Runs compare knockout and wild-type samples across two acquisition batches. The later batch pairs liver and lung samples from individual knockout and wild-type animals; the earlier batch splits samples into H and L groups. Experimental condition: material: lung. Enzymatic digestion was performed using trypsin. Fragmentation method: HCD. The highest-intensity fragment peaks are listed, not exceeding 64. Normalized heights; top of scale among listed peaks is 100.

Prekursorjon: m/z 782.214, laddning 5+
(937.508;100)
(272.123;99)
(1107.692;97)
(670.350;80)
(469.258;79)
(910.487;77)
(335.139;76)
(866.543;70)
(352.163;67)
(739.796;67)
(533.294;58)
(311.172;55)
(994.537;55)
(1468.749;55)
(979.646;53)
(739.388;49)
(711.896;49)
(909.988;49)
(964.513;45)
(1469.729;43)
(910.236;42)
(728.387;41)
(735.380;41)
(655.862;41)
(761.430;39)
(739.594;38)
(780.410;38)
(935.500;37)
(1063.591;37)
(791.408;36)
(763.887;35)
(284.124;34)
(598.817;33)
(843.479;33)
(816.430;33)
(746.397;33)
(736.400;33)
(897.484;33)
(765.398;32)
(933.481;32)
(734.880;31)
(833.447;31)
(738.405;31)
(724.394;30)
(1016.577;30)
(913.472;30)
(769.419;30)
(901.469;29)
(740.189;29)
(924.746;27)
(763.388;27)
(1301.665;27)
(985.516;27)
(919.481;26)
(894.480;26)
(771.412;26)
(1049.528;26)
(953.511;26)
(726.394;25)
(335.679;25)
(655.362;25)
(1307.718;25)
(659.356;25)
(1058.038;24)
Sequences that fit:
#1 [+57.0215]-VDPVNFKLLSHC[+57.0215]LLVTLASHHPADFTPAVHASLDK - 35%
Measured neutral mass: 3906.034 Da
Ions assigned:
937.508 → y9
272.123 → b2
670.350 → y6
469.258 → y9++
533.294 → y5
311.172 → int(PVN)
1468.749 → y14
735.380 → y14++ isotope
284.124 → int(PAD)
734.880 → y14++
769.419 → y7
1049.528 → y20-NH3++
953.511 → b8-NH3
335.679 → y6++
1307.718 → b11
1058.038 → y20++